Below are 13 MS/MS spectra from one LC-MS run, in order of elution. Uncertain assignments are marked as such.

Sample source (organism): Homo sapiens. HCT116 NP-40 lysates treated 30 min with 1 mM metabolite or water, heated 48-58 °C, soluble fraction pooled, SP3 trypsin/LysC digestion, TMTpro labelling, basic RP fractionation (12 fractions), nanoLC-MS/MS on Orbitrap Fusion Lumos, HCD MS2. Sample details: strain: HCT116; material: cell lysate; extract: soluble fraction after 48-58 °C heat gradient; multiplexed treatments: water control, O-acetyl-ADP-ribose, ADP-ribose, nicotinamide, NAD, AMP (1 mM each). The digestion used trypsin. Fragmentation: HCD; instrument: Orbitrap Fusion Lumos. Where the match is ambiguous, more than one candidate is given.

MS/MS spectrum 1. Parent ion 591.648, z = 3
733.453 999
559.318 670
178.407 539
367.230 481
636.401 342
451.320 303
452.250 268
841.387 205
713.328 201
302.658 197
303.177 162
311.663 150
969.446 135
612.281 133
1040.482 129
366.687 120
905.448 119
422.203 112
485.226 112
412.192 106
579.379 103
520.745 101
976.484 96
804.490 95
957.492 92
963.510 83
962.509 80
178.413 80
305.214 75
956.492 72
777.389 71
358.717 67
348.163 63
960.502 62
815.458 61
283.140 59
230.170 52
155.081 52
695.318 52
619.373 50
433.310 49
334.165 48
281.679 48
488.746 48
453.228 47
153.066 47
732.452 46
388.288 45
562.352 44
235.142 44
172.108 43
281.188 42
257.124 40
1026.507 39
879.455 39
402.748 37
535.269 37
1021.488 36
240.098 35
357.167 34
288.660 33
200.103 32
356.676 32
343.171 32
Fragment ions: 451.32 y(1) | 579.38 y(2) | 636.40 y(3) | 733.45 y(4) | 367.23 y(4)²⁺ | 804.49 y(5) | 402.75 y(5)²⁺ | 452.25 b(1) | 612.28 b(2) | 713.33 b(3) | 841.39 b(4) | 969.45 b(5) | 1040.48 b(6) | 433.31 y(1)-H2O | 562.35 y(2)-NH3 | 281.68 y(2)-NH3²⁺ | 619.37 y(3)-NH3 | 358.72 y(4)-NH3²⁺ | 695.32 b(3)-H2O | 777.39 b(4)-CH4SO | 905.45 b(5)-CH4SO | 976.48 b(6)-CH4SO | 155.08 PG internal | 172.11 QA-CO internal | 200.10 QA internal | 257.12 QQ internal | 283.14 PGQ internal | 305.21 whole tag
Peptide call: (tmtpro)-M(ox)C(cam)TQQAPGQK(tmtpro) (prob. 0.99)
Chemical formula: C61[13C]14H127N17[15N]4O23S2
Backbone bonds with an ion: 9 of 9
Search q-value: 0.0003

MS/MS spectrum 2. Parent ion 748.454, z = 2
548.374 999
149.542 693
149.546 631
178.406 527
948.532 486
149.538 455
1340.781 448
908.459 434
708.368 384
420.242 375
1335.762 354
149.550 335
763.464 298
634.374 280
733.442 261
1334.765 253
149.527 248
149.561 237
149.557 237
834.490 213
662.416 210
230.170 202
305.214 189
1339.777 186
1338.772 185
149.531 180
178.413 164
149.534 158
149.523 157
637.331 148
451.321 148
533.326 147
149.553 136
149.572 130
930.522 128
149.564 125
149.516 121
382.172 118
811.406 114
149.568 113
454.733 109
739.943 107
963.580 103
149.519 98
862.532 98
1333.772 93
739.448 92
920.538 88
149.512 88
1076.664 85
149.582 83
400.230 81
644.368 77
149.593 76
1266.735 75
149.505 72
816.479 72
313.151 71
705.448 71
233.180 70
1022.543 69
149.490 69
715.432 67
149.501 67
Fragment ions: 451.32 y(1) | 548.37 y(2) | 662.42 y(3) | 763.46 y(4) | 862.53 y(5) | 963.58 y(6) | 1076.66 y(7) | 420.24 b(1) | 533.33 b(2) | 634.37 b(3) | 733.44 b(4) | 834.49 b(5) | 948.53 b(6) | 715.43 b(4)-H2O | 816.48 b(5)-H2O | 930.52 b(6)-H2O | 705.45 a(4) | 920.54 a(6) | 739.45 precursor-H2O²⁺ | 739.94 precursor-NH3²⁺ | 313.15 TNP internal | 305.21 whole tag
Peptide call: (tmtpro)-DLTVTNPK(tmtpro) (prob. 0.99)
Chemical formula: C54[13C]14H116N12[15N]4O20
Backbone bonds with an ion: 7 of 7
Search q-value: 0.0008

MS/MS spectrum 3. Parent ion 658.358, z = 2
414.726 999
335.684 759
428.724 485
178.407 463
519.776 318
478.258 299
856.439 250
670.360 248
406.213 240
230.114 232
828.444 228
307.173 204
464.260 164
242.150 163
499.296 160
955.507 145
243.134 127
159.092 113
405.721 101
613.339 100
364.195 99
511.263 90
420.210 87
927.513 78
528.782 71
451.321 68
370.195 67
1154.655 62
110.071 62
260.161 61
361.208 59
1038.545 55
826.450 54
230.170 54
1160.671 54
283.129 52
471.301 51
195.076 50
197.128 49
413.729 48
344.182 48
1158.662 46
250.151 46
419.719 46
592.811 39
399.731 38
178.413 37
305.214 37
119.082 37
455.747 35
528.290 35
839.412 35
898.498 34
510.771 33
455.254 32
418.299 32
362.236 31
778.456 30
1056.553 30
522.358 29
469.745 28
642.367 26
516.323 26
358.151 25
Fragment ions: 260.16 y(2) | 361.21 y(3) | 362.24 b(1) | 499.30 b(2) | 613.34 b(3) | 670.36 b(4) | 335.68 b(4)²⁺ | 856.44 b(5) | 428.72 b(5)²⁺ | 955.51 b(6) | 478.26 b(6)²⁺ | 1056.55 b(7) | 528.78 b(7)²⁺ | 592.81 b(8)²⁺ | 242.15 y(2)-H2O | 243.13 y(2)-NH3 | 344.18 y(3)-NH3 | 839.41 b(5)-NH3 | 419.72 b(5)-H2O²⁺ | 420.21 b(5)-NH3²⁺ | 469.75 b(6)-NH3²⁺ | 1038.55 b(7)-H2O | 519.78 b(7)-H2O²⁺ | 471.30 a(2) | 642.37 a(4) | 828.44 a(5) | 927.51 a(6) | 230.11 TQ internal | 358.15 NGW internal | 110.07 H immonium | 159.09 W immonium | 305.21 whole tag
Peptide call: (tmtpro)-GHNGWVTQI (prob. 0.99)
Chemical formula: C53[13C]7H91N15[15N]2O16
Backbone bonds with an ion: 8 of 8
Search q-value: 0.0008

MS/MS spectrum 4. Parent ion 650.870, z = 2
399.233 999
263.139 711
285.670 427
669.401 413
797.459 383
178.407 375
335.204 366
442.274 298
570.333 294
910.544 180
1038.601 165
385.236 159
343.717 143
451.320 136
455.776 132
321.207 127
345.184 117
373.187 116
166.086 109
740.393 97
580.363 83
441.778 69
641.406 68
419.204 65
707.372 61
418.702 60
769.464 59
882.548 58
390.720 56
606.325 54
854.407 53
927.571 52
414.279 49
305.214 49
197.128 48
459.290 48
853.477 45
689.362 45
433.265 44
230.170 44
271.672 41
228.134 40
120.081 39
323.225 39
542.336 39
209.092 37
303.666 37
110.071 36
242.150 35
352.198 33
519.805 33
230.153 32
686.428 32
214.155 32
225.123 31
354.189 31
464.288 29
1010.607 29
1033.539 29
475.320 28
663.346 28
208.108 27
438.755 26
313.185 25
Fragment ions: 166.09 y(1) | 263.14 y(2) | 442.27 b(1) | 570.33 b(2) | 669.40 b(3) | 797.46 b(4) | 399.23 b(4)²⁺ | 910.54 b(5) | 455.78 b(5)²⁺ | 1038.60 b(6) | 519.81 b(6)²⁺ | 373.19 y(3)-H2O | 390.72 b(4)-NH3²⁺ | 414.28 a(1) | 542.34 a(2) | 641.41 a(3) | 769.46 a(4) | 882.55 a(5) | 1010.61 a(6) | 214.16 QI-CO internal | 228.13 QV internal | 242.15 QI internal | 110.07 H immonium | 120.08 F immonium | 305.21 whole tag
Peptide call: (tmtpro)-HQVQIQPF (prob. 0.99)
Chemical formula: C54[13C]7H94N14[15N]2O15
Backbone bonds with an ion: 7 of 7
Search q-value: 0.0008

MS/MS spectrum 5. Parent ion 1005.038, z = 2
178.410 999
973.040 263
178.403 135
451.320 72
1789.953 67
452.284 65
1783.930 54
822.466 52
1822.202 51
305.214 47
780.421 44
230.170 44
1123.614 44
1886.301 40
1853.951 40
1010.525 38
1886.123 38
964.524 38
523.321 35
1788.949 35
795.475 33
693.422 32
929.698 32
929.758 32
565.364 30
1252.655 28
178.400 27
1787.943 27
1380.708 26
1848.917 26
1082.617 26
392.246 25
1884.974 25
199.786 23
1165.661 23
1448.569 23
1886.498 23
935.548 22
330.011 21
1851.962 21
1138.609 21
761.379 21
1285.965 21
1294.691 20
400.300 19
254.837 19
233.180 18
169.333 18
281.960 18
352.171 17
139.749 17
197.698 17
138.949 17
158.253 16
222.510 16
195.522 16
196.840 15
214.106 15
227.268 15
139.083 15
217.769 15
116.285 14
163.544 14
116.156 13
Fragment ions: 451.32 y(1) | 565.36 y(2) | 693.42 y(3) | 822.47 y(4) | 935.55 y(5) | 1082.62 y(6) | 452.28 b(1) | 523.32 b(2) | 780.42 b(4) | 1165.66 y(7)-CH4SO | 1294.69 y(8)-CH4SO | 1010.53 b(6)-CH4SO | 1123.61 b(7)-CH4SO | 1252.66 b(8)-CH4SO | 1380.71 b(9)-CH4SO | 973.04 precursor-CH4SO²⁺ | 305.21 whole tag
Peptide call: (tmtpro)-FAQEM(ox)FIEQNK(tmtpro) (prob. 0.90)
Chemical formula: C78[13C]14H143N17[15N]4O26S
Backbone bonds with an ion: 9 of 10
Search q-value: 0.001

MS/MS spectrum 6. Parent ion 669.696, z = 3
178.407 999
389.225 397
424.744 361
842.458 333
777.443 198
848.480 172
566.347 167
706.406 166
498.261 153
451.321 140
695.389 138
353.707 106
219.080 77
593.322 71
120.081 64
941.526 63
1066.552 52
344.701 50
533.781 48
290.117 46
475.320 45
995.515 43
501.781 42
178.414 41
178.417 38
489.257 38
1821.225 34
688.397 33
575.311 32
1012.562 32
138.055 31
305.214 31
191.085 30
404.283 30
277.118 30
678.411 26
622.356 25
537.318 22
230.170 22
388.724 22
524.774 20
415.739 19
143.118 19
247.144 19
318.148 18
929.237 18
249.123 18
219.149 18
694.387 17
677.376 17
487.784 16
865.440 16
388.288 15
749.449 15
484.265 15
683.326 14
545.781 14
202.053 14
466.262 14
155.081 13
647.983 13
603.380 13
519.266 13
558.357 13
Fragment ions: 451.32 y(1) | 566.35 y(2) | 695.39 y(3) | 842.46 y(4) | 941.53 y(5) | 1012.56 y(6) | 593.32 b(4) | 706.41 b(5) | 777.44 b(6) | 848.48 b(7) | 995.52 b(8) | 1066.55 b(9) | 677.38 y(3)-H2O | 575.31 b(4)-H2O | 688.40 b(5)-H2O | 678.41 a(5) | 749.45 a(6) | 290.12 AAM(ox) internal | 318.15 M(ox)AV internal | 120.08 F immonium | 305.21 whole tag
Peptide call: (tmtpro)-GSGSLAAM(ox)AVFEDK(tmtpro) (prob. 0.99)
Chemical formula: C75[13C]14H145N17[15N]4O28S
Backbone bonds with an ion: 10 of 13
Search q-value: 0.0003

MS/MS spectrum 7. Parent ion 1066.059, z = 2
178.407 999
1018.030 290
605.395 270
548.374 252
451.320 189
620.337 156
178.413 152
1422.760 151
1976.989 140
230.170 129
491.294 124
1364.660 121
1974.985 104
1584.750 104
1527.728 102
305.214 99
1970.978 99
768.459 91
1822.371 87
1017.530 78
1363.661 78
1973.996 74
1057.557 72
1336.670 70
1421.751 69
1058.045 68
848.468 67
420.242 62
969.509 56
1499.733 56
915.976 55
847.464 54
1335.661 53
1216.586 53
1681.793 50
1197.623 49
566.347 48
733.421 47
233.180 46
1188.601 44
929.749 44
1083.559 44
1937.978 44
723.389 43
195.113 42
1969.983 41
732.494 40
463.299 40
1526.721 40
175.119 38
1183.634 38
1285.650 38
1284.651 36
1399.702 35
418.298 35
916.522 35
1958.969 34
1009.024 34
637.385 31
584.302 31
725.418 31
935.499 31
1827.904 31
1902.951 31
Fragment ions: 451.32 y(1) | 548.37 y(2) | 605.40 y(3) | 768.46 y(4) | 1197.62 y(9) | 1284.65 y(10) | 491.29 b(1) | 620.34 b(2) | 733.42 b(3) | 847.46 b(4) | 1216.59 b(9) | 1363.66 b(10) | 1526.72 b(11) | 463.30 a(1) | 1188.60 a(9) | 1335.66 a(10) | 305.21 whole tag | 1285.65 y(10) 13C | 1336.67 a(10) 13C | 1364.66 b(10) 13C
Peptide call: (tmtpro)-WELNSGD(-h2o)GAFYGPK(tmtpro) (prob. 0.80)

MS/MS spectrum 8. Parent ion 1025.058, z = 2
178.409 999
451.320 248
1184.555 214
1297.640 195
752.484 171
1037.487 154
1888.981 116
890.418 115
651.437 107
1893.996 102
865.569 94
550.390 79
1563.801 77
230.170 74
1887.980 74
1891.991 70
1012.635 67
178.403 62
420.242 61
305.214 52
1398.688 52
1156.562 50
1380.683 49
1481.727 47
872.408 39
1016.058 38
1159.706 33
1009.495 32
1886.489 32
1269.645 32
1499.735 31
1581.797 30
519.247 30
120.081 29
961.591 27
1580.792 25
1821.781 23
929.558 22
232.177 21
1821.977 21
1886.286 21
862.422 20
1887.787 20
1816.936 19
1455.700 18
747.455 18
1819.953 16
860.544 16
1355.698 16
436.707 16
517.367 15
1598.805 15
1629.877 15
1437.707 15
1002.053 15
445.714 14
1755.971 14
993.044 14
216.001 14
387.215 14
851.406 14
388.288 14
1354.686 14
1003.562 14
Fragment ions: 451.32 y(1) | 550.39 y(2) | 651.44 y(3) | 752.48 y(4) | 865.57 y(5) | 1012.64 y(6) | 1159.71 y(7) | 1629.88 y(12) | 420.24 b(1) | 890.42 b(6) | 1037.49 b(7) | 1184.56 b(8) | 1297.64 b(9) | 1398.69 b(10) | 1499.74 b(11) | 1598.81 b(12) | 872.41 b(6)-H2O | 1380.68 b(10)-H2O | 1481.73 b(11)-H2O | 1580.79 b(12)-H2O | 862.42 a(6) | 1009.50 a(7) | 1156.56 a(8) | 1269.65 a(9) | 1016.06 precursor-H2O²⁺ | 120.08 F immonium | 305.21 whole tag | 1581.80 b(12)-H2O 13C
Peptide call: (tmtpro)-DTN(-nh3)GSQFFITTVK(tmtpro) (prob. 0.45); alternatively (tmtpro)-DTNGSQ(-nh3)FFITTVK(tmtpro) (prob. 0.25)

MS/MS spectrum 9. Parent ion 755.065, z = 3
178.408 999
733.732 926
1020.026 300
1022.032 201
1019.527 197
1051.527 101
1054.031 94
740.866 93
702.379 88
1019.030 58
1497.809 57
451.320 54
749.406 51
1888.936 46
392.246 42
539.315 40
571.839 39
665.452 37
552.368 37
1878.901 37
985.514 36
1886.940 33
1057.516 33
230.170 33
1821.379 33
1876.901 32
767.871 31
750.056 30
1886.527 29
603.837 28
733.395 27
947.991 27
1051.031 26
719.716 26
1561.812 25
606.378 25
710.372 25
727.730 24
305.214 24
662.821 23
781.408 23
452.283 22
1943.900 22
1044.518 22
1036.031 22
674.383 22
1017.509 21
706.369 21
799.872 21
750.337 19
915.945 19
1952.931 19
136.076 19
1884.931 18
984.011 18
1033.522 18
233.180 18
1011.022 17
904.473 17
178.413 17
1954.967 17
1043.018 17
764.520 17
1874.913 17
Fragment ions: no assignments
Peptide call: no confident match

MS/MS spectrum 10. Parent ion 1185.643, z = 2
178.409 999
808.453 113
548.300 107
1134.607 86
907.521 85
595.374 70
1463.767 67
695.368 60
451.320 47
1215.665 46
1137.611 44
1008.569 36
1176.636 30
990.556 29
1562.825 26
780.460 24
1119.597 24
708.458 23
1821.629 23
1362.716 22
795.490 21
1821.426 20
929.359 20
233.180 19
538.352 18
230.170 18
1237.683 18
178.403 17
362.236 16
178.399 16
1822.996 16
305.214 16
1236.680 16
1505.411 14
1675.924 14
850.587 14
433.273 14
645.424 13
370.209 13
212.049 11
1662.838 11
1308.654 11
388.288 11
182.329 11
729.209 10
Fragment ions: 451.32 y(1) | 538.35 y(2) | 595.37 y(3) | 708.46 y(4) | 795.49 y(5) | 1134.61 y(9) | 1362.72 y(11) | 1463.77 y(12) | 1562.83 y(13) | 1675.92 y(14) | 1823.00 y(15) | 362.24 b(1) | 433.27 b(2) | 548.30 b(3) | 695.37 b(4) | 808.45 b(5) | 907.52 b(6) | 1008.57 b(7) | 1137.61 b(8) | 1236.68 b(9) | 1662.84 b(14) | 1215.67 y(10)-H2O | 990.56 b(7)-H2O | 1119.60 b(8)-H2O | 780.46 a(5) | 1176.64 precursor-H2O²⁺ | 305.21 whole tag | 1237.68 b(9) 13C
Peptide call: (tmtpro)-GADFLVTEVE(-h2o)NGGSLGSK(tmtpro) (prob. 0.80)

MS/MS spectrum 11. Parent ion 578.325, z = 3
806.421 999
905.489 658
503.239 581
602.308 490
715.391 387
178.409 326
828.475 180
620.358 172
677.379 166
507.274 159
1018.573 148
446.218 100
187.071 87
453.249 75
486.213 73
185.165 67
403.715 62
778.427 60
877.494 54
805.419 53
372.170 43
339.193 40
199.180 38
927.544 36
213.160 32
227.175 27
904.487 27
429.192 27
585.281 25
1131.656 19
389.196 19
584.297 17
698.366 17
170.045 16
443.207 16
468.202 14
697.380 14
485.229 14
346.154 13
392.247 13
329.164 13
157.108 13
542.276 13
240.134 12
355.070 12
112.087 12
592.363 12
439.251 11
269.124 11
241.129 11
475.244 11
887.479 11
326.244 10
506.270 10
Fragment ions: 389.20 y(3) | 446.22 y(4) | 503.24 y(5) | 602.31 y(6) | 715.39 y(7) | 828.48 y(8) | 927.54 y(9) | 392.25 b(1) | 507.27 b(2) | 620.36 b(3) | 677.38 b(4) | 806.42 b(5) | 905.49 b(6) | 1018.57 b(7) | 1131.66 b(8) | 157.11 y(1)-H2O | 241.13 y(2)-NH3 | 372.17 y(3)-NH3 | 429.19 y(4)-NH3 | 485.23 y(5)-H2O | 486.21 y(5)-NH3 | 584.30 y(6)-H2O | 585.28 y(6)-NH3 | 697.38 y(7)-H2O | 698.37 y(7)-NH3 | 887.48 b(6)-H2O | 592.36 a(3) | 778.43 a(5) | 877.49 a(6) | 185.17 VI-CO internal | 187.07 GE internal | 199.18 IL-CO internal | 213.16 VI internal | 227.18 IL internal | 326.24 VIL internal | 112.09 R-NH3 immonium
Peptide call: (tmtpro)-SDIGEVILVGGMT(-h2o)R (prob. 0.80)

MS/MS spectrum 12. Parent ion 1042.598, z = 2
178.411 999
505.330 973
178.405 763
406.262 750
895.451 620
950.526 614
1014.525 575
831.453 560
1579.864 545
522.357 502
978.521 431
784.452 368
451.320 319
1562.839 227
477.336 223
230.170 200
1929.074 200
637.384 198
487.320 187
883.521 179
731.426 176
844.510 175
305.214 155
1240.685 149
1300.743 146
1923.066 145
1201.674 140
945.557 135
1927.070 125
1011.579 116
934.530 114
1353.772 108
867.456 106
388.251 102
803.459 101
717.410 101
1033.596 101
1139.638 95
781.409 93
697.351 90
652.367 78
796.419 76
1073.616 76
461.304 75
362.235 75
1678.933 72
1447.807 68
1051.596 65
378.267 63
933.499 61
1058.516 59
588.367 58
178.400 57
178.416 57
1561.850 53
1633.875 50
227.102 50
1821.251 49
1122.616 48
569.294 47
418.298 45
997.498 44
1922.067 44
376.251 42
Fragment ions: 451.32 y(1) | 522.36 y(2) | 637.38 y(3) | 784.45 y(4) | 883.52 y(5) | 1011.58 y(6) | 1139.64 y(7) | 1240.69 y(8) | 1353.77 y(9) | 1579.86 y(11) | 1678.93 y(12) | 406.26 b(1) | 505.33 b(2) | 731.43 b(4) | 844.51 b(5) | 945.56 b(6) | 1073.62 b(7) | 1201.67 b(8) | 1300.74 b(9) | 1447.81 b(10) | 1562.84 b(11) | 1633.88 b(12) | 1122.62 y(7)-NH3 | 1561.85 y(11)-H2O | 831.45 y(12)-NH3²⁺ | 487.32 b(2)-H2O | 378.27 a(1) | 477.34 a(2) | 1033.60 precursor-H2O²⁺ | 227.10 PE internal | 569.29 PELTQ internal | 697.35 PELTQQ internal | 305.21 whole tag
Peptide call: (tmtpro)-TVPELTQQVFDAK(tmtpro) (prob. 0.99)
Chemical formula: C82[13C]14H156N18[15N]4O28
Backbone bonds with an ion: 11 of 12
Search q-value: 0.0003

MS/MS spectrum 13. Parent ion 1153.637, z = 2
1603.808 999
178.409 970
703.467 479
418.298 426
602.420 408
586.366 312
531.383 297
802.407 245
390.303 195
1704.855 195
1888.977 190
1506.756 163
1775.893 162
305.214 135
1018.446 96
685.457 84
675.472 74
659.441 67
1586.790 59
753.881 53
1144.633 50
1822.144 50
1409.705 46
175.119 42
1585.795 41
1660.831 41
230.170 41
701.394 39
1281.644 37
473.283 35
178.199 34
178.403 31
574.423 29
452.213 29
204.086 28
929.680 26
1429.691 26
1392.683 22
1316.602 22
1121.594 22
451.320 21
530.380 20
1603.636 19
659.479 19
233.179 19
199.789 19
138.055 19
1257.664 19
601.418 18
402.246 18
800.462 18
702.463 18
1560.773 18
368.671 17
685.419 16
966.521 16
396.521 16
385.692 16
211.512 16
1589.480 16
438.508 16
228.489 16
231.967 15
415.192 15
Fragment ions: 175.12 y(1) | 402.25 y(3) | 473.28 y(4) | 586.37 y(5) | 701.39 y(6) | 800.46 y(7) | 1281.64 y(12) | 1409.71 y(13) | 1506.76 y(14) | 753.88 y(14)²⁺ | 1603.81 y(15) | 802.41 y(15)²⁺ | 1704.86 y(16) | 1775.89 y(17) | 1888.98 y(18) | 418.30 b(1) | 531.38 b(2) | 602.42 b(3) | 703.47 b(4) | 1392.68 y(13)-NH3 | 1585.80 y(15)-H2O | 1586.79 y(15)-NH3 | 685.46 b(4)-H2O | 390.30 a(1) | 574.42 a(3) | 675.47 a(4) | 1144.63 precursor-H2O²⁺ | 452.21 PPQE internal | 305.21 whole tag
Peptide call: (tmtpro)-ILATPPQEDAPS(-h2o)VDIANIR (prob. 0.45); alternatively (tmtpro)-ILATPPQED(-h2o)APSVDIANIR (prob. 0.25); alternatively (tmtpro)-ILATPPQE(-h2o)DAPSVDIANIR (prob. 0.15)